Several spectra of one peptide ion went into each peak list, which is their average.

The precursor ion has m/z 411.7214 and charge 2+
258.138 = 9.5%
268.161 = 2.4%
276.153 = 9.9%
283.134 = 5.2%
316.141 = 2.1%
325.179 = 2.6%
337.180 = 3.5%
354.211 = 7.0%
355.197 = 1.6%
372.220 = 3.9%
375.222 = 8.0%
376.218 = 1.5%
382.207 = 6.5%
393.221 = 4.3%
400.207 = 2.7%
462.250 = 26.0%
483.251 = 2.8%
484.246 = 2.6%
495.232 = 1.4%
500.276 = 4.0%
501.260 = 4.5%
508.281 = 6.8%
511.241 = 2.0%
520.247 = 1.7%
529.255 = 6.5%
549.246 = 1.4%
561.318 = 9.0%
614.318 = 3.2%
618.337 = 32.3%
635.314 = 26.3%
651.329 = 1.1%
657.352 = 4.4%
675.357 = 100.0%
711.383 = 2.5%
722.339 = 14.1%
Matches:
1) FGGVSVEK (prob. 99%)
Mods: none
Share of listed intensity explained: 62%
Backbone bonds with an ion: 6 of 7
Explained peaks: y2-H2O at 258.138, y2 at 276.153, internal SVE at 316.141, y3 at 375.222, y4 at 462.250, y5 at 561.318, y6 at 618.337, y7-H2O at 657.352, y7 at 675.357

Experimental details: The sample was sourced from Zea mays. Fragmentation type: CID.